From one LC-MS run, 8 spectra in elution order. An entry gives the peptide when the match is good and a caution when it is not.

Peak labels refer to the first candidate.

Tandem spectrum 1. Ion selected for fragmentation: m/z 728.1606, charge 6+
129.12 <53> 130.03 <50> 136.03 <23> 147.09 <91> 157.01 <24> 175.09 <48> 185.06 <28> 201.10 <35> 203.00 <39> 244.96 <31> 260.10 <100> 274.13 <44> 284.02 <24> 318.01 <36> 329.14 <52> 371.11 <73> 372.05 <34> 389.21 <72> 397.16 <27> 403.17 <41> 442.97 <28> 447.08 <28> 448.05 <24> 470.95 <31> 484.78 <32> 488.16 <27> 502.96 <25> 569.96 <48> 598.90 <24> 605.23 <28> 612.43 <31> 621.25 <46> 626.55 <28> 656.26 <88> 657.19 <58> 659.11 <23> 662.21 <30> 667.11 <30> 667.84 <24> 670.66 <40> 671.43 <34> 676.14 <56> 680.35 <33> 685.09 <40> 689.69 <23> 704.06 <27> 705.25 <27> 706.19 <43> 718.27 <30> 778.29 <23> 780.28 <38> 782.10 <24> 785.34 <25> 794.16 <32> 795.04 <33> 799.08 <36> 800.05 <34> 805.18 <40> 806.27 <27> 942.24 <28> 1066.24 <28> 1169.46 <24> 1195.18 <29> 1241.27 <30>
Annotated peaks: immonium Y = 136.03; y1-H2O = 157.01; y1 = 175.09; y2 = 274.13; y3 = 403.17; b7++ = 484.78; b9++ = 598.90; y5 = 605.23; y11++ = 621.25; y18+++ = 662.21; y6 = 676.14; y14++ = 785.34; y7 = 805.18; y7 13C = 806.27; y8 = 942.24
ID: HQQHK[Carbamyl]HEIDSYDDRFQSADETGQDLVNANHEASDEVR
Match probability: 30%
Not ruled out: none in contention

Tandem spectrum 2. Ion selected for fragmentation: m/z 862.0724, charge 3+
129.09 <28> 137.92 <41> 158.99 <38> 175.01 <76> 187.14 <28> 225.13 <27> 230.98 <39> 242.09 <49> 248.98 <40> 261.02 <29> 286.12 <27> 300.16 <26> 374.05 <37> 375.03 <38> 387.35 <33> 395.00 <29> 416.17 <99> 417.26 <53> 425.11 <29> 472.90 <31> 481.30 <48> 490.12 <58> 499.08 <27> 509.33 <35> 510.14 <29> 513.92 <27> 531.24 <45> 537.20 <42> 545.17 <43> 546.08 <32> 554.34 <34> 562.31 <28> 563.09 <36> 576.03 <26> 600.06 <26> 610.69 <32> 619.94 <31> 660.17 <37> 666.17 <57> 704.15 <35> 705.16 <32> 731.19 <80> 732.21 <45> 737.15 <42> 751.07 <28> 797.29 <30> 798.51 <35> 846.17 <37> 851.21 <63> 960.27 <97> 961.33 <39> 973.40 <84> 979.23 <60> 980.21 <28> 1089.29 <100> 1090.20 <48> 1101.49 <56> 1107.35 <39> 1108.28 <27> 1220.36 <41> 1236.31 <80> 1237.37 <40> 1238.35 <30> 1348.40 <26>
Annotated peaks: b2 = 158.99; y1 = 175.01; y2-NH3 = 286.12; y3 = 416.17; b9++ = 490.12; y4 = 531.24; b5 = 537.20; b10++ = 554.34; b11++ = 610.69; y5 = 660.17; b6 = 666.17; y6 = 731.19; y6 13C = 732.21; b7 = 737.15; y7 = 846.17; b8 = 851.21; y8 = 960.27; y8 13C = 961.33; b9 = 979.23; b9 13C = 980.21; y9 = 1089.29; y9 13C = 1090.20; b10 = 1107.35; b10 13C = 1108.28; b11 = 1220.36; y10 = 1236.31; y10 13C = 1237.37; b12 = 1348.40
ID: GTQLHEANQQLQFENN[Deamidated]AEDLQR
Match probability: 85%
Not ruled out: GTQLHEANQQLQFEN[Deamidated]NAEDLQR (10%)
Same sequence; the site is what is uncertain.

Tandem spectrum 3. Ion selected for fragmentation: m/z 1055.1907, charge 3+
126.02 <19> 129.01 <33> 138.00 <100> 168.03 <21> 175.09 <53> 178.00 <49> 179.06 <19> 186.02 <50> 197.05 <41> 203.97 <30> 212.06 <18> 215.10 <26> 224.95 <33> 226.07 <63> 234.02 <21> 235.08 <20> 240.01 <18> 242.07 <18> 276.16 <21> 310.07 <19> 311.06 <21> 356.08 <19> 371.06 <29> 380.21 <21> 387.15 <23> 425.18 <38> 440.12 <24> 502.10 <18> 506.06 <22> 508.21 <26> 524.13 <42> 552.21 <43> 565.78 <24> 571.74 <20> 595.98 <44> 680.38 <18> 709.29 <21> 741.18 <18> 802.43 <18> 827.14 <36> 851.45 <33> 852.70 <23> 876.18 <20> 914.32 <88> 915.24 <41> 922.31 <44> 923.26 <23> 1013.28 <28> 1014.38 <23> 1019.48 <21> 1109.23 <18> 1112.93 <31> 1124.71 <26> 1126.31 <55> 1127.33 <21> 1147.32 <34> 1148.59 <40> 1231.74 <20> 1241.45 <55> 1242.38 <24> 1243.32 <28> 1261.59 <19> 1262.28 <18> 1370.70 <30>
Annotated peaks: y1 = 175.09; b2-H2O = 197.05; b2 = 215.10; b3-H2O = 310.07; a4 = 387.15; y3 = 425.18; b5 = 552.21; y6 = 827.14; b8 = 851.45; y7 = 914.32; y7 13C = 915.24; b9 = 922.31; b9 13C = 923.26; y8 = 1013.28; b10 = 1019.48; y9 = 1126.31; y9 13C = 1127.33; b11 = 1147.32; y10 = 1241.45; y10 13C = 1242.38; y11 = 1370.70
ID: LTLSHPSDAPQIQEM[Oxidation]KEDLVSSWEHIR at M+1
Match probability: 98%
Not ruled out: none in contention

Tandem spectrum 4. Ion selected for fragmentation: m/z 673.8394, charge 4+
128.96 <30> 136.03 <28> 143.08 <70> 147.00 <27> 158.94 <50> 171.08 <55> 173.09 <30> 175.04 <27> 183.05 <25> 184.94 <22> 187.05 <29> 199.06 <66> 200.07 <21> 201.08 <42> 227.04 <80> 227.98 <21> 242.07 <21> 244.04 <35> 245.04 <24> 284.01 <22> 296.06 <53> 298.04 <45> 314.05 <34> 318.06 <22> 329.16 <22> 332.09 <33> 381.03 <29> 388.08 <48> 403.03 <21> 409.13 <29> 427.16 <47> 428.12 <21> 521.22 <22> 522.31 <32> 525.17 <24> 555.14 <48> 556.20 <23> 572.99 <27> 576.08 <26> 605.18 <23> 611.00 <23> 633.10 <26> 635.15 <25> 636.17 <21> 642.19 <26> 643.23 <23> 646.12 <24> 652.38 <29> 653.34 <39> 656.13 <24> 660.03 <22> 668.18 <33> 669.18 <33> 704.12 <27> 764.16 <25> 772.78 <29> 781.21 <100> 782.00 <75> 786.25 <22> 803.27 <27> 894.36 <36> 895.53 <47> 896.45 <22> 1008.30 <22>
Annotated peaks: y1-H2O = 128.96; a2 = 143.08; y1 = 147.00; y3++ = 158.94; b2 = 171.08; b3 = 242.07; b4 = 329.16; y4 = 388.08; y5 = 525.17; b6-H2O = 555.14; b6-H2O 13C = 556.20; b6 = 572.99; b12-H2O++ = 605.18; y6-H2O = 635.15; y6 = 653.34; y12++ = 668.18; parent-H2O++++ = 669.18; b7 = 704.12; y7 = 781.21; y8 = 894.36
ID: AVASEDMPESLPEAEQLLQQHAGIK at M+1
Match probability: 99%
Not ruled out: none in contention

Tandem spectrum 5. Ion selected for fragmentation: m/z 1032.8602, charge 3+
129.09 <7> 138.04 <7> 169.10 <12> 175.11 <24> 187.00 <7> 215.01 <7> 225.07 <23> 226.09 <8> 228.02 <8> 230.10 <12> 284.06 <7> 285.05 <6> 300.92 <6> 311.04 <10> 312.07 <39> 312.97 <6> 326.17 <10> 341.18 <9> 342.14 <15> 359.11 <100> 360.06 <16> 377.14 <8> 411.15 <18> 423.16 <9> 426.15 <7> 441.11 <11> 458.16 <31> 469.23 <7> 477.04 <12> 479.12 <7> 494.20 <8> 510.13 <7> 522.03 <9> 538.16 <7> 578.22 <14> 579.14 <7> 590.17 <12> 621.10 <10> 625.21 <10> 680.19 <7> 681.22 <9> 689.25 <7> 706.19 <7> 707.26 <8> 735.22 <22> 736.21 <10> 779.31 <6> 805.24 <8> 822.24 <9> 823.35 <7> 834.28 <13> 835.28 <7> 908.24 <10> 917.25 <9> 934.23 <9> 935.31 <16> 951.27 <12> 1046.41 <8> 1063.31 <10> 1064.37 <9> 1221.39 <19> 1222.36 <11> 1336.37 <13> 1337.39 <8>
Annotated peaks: nothing assigned
ID: unassigned

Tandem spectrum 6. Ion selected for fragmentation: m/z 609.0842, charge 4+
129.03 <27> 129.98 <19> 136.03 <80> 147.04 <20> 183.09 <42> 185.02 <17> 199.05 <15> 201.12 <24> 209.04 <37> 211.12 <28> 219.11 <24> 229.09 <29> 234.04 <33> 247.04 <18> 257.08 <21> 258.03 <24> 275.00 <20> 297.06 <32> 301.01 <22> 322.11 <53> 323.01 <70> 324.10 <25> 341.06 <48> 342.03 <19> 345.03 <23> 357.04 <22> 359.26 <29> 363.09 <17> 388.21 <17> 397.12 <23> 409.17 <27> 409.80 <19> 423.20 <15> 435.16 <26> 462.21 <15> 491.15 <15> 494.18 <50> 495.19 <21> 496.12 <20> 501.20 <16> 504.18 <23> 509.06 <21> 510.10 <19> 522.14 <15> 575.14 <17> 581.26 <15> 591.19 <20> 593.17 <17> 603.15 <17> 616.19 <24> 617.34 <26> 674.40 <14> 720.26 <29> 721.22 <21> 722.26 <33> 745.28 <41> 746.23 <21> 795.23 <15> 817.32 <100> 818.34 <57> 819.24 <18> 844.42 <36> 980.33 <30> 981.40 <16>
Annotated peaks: y1-H2O = 129.03; y1 = 147.04; b2 = 209.04; y2-H2O = 257.08; y2-NH3 = 258.03; y2 = 275.00; b6++ = 297.06; b3 = 322.11; y3 = 388.21; b4 = 435.16; y4 = 501.20; b5-H2O = 504.18; b5 = 522.14; b6 = 593.17; y5 = 616.19; b12++ = 674.40; b7 = 722.26; y6 = 745.28; y6 13C = 746.23; y7 = 844.42
ID: AHLLSAEFGK[Carbamyl]HLLEVEDLLQK
Match probability: 85%
Not ruled out: none in contention

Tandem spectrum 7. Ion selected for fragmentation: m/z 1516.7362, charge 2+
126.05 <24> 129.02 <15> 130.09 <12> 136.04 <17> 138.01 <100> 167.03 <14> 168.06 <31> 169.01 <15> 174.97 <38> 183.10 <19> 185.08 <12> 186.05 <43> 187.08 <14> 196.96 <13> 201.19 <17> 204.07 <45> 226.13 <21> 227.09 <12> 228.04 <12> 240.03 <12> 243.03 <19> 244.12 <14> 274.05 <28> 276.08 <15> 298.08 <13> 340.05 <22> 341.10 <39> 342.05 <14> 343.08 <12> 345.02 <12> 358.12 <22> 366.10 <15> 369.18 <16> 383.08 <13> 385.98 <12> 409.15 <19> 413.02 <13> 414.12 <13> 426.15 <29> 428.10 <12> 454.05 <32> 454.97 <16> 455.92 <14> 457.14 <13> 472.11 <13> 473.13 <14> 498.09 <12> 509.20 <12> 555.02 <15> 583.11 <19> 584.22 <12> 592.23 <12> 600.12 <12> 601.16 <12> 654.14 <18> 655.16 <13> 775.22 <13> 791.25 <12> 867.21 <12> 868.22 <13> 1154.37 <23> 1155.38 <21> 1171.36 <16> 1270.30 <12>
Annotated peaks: immonium Y = 136.04; y1 = 174.97; b2-NH3 = 226.13; b2 = 243.03; b3-H2O = 340.05; b3-NH3 = 341.10; b3 = 358.12; b4-NH3 = 454.05; b5-NH3 = 583.11; b5 = 600.12; b6-NH3 = 654.14; y6 = 775.22; b8-NH3 = 867.21; y9 = 1154.37; y9 13C = 1155.38
ID: QNDLEANVQFQQYLADLHEAETWIR at M+1
Match probability: 50%
Not ruled out: QN[Deamidated]DLEANVQFQQYLADLHEAETWIR (5%)
Either deamidation, or the instrument picked a heavier isotope.

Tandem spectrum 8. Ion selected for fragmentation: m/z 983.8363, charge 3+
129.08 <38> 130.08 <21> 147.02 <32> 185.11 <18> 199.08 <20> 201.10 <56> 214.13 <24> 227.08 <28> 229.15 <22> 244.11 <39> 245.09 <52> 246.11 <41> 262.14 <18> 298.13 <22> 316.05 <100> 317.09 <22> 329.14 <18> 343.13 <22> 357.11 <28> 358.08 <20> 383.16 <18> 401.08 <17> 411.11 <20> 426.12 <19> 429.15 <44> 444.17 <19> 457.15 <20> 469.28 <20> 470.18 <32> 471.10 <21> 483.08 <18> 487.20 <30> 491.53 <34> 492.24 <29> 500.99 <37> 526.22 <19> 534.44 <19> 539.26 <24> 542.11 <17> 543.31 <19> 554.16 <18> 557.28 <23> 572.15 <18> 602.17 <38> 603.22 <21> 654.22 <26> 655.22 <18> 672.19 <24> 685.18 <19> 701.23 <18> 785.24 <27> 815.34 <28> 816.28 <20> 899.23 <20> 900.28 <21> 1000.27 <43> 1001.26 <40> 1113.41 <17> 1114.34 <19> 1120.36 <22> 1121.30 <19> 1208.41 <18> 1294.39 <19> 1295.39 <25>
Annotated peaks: y1-H2O = 129.08; y1 = 147.02; y4++ = 244.11; b2 = 245.09; b3 = 316.05; a4 = 401.08; b4-H2O = 411.11; b4 = 429.15; y4-H2O = 469.28; y4-NH3 = 470.18; y4 = 487.20; b9++ = 500.99; b5-H2O = 539.26; b5 or b10++ = 557.28; y5 = 602.17; b6-H2O = 654.22; b6 = 672.19; y6 = 701.23; b7 = 785.24; b8 = 899.23; b9 = 1000.27; b10 = 1113.41; y11 = 1208.41; y12 = 1295.39
ID: EDALKDLNTLAEDLLSSGTFN[Deamidated]VDQIVK
Match probability: 70%
Not ruled out: EDALKDLN[Deamidated]TLAEDLLSSGTFNVDQIVK (15%)
Same sequence; the site is what is uncertain.

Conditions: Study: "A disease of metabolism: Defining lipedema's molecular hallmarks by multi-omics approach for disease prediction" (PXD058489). The analysed material came from Homo sapiens. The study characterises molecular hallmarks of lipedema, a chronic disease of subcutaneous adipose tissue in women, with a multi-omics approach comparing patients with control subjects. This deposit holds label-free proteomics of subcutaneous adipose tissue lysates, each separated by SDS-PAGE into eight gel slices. Experimental condition: run type: fraction series; material: subcutaneous adipose tissue; fraction: gel slice 1. Digested with trypsin. Which instrument? Orbitrap Fusion Lumos. Fragment masses are of low resolution, good to about 0.5 m/z.